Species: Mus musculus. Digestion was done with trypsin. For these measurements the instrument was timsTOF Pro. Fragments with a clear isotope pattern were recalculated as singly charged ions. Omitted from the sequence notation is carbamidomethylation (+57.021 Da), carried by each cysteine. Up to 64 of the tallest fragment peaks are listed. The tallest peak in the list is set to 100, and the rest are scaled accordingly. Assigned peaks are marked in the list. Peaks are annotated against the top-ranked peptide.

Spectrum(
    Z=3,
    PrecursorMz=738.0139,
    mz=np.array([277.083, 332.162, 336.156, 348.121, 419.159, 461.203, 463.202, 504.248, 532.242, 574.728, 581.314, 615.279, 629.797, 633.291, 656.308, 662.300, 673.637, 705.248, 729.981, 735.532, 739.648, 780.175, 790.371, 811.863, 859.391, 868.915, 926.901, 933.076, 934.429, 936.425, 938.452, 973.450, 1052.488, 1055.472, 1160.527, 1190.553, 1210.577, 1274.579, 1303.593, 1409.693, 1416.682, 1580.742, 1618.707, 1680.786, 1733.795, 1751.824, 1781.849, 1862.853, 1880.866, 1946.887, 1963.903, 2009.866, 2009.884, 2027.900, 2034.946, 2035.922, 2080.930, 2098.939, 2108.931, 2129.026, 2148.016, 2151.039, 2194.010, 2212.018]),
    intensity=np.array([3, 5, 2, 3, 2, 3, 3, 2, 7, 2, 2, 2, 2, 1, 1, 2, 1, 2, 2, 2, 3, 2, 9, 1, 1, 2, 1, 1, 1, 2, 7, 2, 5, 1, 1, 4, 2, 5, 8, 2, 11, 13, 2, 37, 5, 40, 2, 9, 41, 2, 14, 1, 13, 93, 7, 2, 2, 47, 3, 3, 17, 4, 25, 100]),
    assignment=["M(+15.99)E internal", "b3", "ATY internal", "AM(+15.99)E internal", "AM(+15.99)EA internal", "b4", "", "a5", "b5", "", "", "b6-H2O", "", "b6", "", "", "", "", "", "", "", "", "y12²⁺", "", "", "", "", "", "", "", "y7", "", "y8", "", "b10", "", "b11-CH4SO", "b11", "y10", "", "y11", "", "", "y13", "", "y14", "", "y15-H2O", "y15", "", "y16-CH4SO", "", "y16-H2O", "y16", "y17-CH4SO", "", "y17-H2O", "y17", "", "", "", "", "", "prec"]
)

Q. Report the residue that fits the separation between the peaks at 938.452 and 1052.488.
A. gap=114.036; residue=asparagine (N); residue mass=114.043

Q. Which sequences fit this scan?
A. LAM(+15.99)EATYINHNFSQQCLR, near certain, 99%

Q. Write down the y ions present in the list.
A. y7, y8, y10, y11, y12, y13, y14, y15, y16 and y17.